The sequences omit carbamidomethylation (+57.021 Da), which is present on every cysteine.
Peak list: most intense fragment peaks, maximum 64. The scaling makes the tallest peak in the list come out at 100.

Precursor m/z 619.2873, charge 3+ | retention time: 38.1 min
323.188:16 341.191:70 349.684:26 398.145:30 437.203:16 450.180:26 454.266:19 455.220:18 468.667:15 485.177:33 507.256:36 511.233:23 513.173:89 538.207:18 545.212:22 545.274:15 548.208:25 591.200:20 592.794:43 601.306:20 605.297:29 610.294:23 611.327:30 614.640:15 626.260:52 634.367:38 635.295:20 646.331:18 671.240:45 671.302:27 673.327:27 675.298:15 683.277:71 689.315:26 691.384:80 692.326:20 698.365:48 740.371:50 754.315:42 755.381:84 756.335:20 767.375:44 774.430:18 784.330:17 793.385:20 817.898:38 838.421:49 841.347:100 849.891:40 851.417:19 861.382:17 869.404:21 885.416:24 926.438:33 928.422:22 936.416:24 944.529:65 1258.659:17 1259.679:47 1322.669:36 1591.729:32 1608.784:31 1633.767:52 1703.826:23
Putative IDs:
1. SADMEHLGIM[Oxidation]GPM[Oxidation]IHGK, confident, 99%
Modified residues: oxidation on M10 and oxidation on M13 | Error: -1.4 ppm | Intensity explained: 41% | Bond coverage: 8 of 16
Fragment matches:
  841.347 b8
  513.173 int. DMEH
  755.381 y7
  691.384 y7-CH4SO
  341.191 y3
  1633.767 y15-CH4SO
  838.421 y8-CH4SO
  698.365 y6
  671.240 b6
  634.367 y6-CH4SO
  1322.669 y12
  398.145 int. MEH
  349.684 y6(2+)
  936.416 b9-H2O
  511.233 int. MEHL
  928.422 precursor(2+)
  756.335 a7
  601.306 y5
  784.330 b7
  1258.659 y12-CH4SO

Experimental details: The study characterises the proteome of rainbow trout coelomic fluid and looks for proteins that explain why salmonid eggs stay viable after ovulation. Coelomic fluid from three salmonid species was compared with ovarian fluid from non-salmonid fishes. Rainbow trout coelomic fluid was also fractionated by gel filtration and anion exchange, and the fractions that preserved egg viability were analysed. The peptides result from digestion with trypsin. The measurements were made on timsTOF Pro.